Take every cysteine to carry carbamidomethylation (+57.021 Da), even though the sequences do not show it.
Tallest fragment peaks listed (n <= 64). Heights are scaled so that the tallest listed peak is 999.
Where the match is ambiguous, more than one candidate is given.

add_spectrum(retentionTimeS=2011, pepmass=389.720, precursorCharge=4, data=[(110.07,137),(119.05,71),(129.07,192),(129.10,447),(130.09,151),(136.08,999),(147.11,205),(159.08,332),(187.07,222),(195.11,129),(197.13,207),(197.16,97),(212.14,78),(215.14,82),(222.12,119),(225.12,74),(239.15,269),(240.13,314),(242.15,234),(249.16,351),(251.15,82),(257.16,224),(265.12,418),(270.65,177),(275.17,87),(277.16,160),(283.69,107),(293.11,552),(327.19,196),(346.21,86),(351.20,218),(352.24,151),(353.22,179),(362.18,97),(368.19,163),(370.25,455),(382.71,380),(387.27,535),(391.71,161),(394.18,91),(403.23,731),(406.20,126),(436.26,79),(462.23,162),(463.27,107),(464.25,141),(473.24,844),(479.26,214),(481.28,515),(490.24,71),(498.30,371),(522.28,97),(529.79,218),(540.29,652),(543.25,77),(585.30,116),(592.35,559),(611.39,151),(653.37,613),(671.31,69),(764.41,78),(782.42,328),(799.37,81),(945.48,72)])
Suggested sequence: KQLQLYEIHGAQK (99%)
Modifications: none
Protein: Tyrosine-protein phosphatase non-receptor type 12 (PTPN12, Q05209)
Residues: 296-308
Observed mass: 1554.851 Da
Order not fixed by the main ion series: K1-Q2
Ion assignments:
| m/z | ion |
|---|---|
| 110.07 | imm. H |
| 129.07 | int GA |
| 129.10 | y1-H2O |
| 130.09 | y1-NH3 |
| 136.08 | imm. Y |
| 147.11 | y1 |
| 239.15 | b2-H2O |
| 240.13 | b2-NH3 |
| 242.15 | int QL |
| 249.16 | int LY-CO |
| 251.15 | int IH |
| 257.16 | b2 |
| 265.12 | int YE-CO |
| 270.65 | y5(2+) |
| 275.17 | y2 |
| 277.16 | int LY |
| 293.11 | int YE |
| 327.19 | y6(2+) |
| 346.21 | y3 |
| 352.24 | b3-H2O |
| 353.22 | b3-NH3 |
| 370.25 | b3 |
| 382.71 | y7-H2O(2+) |
| 391.71 | y7(2+) |
| 394.18 | int HGAQ |
| 403.23 | y4 |
| 406.20 | int LYE |
| 473.24 | y8(2+) |
| 481.28 | b4-NH3 |
| 498.30 | b4 |
| 529.79 | y9(2+) |
| 540.29 | y5 |
| 543.25 | int YEIH |
| 585.30 | y10-NH3(2+) |
| 611.39 | b5 |
| 653.37 | y6 |
| 764.41 | y7-H2O |
| 782.42 | y7 |
| 945.48 | y8 |

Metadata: The origin of the sample is Homo sapiens. Precursors were fragmented using HCD.